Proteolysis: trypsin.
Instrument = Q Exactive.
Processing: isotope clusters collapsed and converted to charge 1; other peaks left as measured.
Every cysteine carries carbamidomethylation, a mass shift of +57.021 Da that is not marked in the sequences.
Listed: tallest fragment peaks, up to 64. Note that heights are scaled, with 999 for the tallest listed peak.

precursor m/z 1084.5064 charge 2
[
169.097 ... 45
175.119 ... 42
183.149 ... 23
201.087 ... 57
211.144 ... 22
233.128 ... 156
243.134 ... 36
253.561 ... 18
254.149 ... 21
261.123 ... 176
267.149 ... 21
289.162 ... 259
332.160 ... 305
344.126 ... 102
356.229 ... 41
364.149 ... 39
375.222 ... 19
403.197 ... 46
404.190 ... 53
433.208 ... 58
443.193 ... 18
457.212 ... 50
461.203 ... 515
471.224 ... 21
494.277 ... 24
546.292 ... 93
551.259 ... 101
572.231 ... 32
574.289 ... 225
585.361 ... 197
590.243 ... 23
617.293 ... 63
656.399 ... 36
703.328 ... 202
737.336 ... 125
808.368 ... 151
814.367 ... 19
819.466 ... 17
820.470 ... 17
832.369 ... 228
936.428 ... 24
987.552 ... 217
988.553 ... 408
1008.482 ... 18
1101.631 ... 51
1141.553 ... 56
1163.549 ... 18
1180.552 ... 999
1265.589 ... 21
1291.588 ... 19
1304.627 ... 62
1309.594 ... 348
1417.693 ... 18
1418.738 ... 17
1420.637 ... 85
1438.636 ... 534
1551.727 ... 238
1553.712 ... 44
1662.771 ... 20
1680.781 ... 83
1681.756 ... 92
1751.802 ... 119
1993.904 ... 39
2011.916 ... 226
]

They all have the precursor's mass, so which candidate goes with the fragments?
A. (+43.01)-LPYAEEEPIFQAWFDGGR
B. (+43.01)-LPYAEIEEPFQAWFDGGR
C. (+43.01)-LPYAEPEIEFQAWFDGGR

B
Counting the matched b and y ions gives 14 for A, 16 for B and 14 for C.

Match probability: 85%
Fragment matches: 1180.552 y10 | 1438.636 y12 | 461.203 int PYAE | 1309.594 y11 | 332.160 int PYA | 289.162 y3 | 1551.727 y13 | 832.369 y14-17^2 | 2011.916 y17 | 574.289 int PYAEI | 703.328 int PYAEIE | 261.123 int PY | 233.128 int PY-28 | 808.368 y7 | 737.336 y6 | 1751.802 y15 | 551.259 y5 | 1420.637 y12-18 | 617.293 b5 | 201.087 int AE | 404.190 y4 | 175.119 y1 | 1993.904 b17 | 364.149 int YAE | 243.134 int EI | 936.428 y8 | 254.149 b2 | 1291.588 y11-18